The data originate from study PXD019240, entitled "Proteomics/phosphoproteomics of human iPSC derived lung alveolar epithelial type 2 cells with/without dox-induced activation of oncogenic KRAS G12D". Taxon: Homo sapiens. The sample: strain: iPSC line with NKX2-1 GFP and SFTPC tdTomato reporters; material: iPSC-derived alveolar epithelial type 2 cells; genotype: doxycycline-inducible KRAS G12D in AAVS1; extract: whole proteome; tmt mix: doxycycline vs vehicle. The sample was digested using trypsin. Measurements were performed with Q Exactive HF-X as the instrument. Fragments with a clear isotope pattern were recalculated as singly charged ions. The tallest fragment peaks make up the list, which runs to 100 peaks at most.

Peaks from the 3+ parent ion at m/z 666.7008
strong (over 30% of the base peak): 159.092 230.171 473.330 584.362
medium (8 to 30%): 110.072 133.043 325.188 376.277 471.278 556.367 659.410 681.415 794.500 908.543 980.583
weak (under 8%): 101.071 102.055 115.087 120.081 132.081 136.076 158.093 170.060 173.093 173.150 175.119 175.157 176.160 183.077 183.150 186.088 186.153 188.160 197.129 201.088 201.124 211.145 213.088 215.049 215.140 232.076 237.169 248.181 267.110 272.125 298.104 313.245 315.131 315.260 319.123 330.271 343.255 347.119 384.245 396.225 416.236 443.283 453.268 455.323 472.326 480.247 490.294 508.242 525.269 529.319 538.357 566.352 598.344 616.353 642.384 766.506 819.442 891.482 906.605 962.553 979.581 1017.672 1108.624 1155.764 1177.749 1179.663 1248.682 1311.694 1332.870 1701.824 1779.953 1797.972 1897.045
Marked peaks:
m/z 102.055: E immonium
m/z 133.043: C(cam) immonium
m/z 158.093: internal-NA-CO
m/z 159.092: W immonium
m/z 173.093: internal-AE-CO
m/z 183.077: internal-AE-H2O
m/z 183.150: internal-LP-CO
m/z 186.088: internal-NA
m/z 201.088: internal-AE
m/z 201.124: internal-SL
m/z 211.145: internal-LP
m/z 230.171: cleaved tag
m/z 232.076: internal-AC[Carbamidomethyl]
m/z 237.169: y2^2+
m/z 272.125: internal-AEA
m/z 315.131: internal-NAE
m/z 319.123: internal-C[Carbamidomethyl]W-CO
m/z 325.188: internal-PLN
m/z 347.119: internal-C[Carbamidomethyl]W
m/z 376.277: y1
m/z 384.245: b2
m/z 396.225: internal-PLNA
m/z 443.283: a3
m/z 453.268: b3-H2O
m/z 471.278: b3
m/z 473.330: y2
m/z 525.269: internal-PLNAE
m/z 556.367: a4
m/z 566.352: b4-H2O
m/z 584.362: b4
m/z 642.384: y3-NH3
m/z 659.410: y3
m/z 681.415: b5
m/z 766.506: a6
m/z 794.500: b6
m/z 819.442: y4
m/z 908.543: b7
m/z 962.553: b8-NH3
m/z 979.581: b8
m/z 1108.624: b9
m/z 1179.663: b10
Candidates, best first:
- [TMT6plex]-PGSLPLNAEAC[Carbamidomethyl]WPK[TMT6plex] | 0.99
Modifications: a TMT 6/10/11-plex tag on the N-terminus, carbamidomethylation on C11 and a TMT 6/10/11-plex tag on K14; Calculated mass: 1997.0810 Da; Matched intensity: 80%; From protein: Hydroxymethylglutaryl-CoA synthase, cytoplasmic (HMGCS1, Q01581); Observed mass: 1997.081 Da